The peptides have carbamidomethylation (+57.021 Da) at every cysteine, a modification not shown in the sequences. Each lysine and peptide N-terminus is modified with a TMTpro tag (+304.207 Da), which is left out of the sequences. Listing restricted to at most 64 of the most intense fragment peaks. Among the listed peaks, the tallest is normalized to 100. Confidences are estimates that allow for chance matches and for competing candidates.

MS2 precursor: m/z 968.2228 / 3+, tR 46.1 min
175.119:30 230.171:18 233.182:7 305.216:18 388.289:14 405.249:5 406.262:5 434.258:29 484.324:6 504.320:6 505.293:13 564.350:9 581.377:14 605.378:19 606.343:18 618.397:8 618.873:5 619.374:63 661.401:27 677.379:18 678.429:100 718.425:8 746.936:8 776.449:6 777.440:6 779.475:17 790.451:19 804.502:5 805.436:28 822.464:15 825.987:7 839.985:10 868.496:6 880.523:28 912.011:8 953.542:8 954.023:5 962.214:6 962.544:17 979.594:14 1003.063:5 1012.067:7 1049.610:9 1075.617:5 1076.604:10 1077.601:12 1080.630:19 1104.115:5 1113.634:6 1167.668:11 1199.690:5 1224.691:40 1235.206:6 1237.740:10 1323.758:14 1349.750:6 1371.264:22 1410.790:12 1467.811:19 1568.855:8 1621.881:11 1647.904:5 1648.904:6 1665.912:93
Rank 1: EATAQKPTGSVGSTVTTPPPLVR - 0.99
Mods: only the fixed ones
Molecular formula: C115[13C]14H218N30[15N]4O40
Calculated mass: 2901.6421 Da
Mass error: +1.6 ppm
Intensity explained: 83%
Backbone bonds with an ion: 20 of 22
Species: Homo sapiens
Precursor neutral mass: 2901.647 Da
Residues the ladder does not order: P20-V22
Assignments:
ion	m/z
y1	175.119
whole tag	305.216
PPPL internal	405.249
a1	406.262
b1	434.258
y4	484.324
PPPLV internal	504.320
b2	505.293
y5-NH3	564.350
y5	581.377
b3	606.343
b6++	619.374
y6-NH3	661.401
b4	677.379
y6	678.429
b8++	718.425
b9++	746.936
a5	777.440
y7	779.475
b10++	790.451
b5	805.436
b11++	839.985
b12++	868.496
y8	880.523
b13++	912.011
b14-H2O++	953.542
b14-NH3++	954.023
p-H2O+++	962.214
b14++	962.544
y9	979.594
b15-H2O++	1003.063
b15++	1012.067
y18++	1049.610
y10	1080.630
b17-H2O++	1104.115
y19++	1113.634
y11	1167.668
y21++	1199.690
y12	1224.691
y22++	1235.206
b6	1237.740
y13	1323.758
y14	1410.790
y15	1467.811
y16	1568.855
y17-H2O	1647.904
y17-NH3	1648.904
y17	1665.912

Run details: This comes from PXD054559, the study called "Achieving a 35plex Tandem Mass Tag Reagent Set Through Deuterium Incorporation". Material from Homo sapiens was analysed. Conditions of this sample: material: cells. Digestion of the proteins employed trypsin. Frag. method: HCD.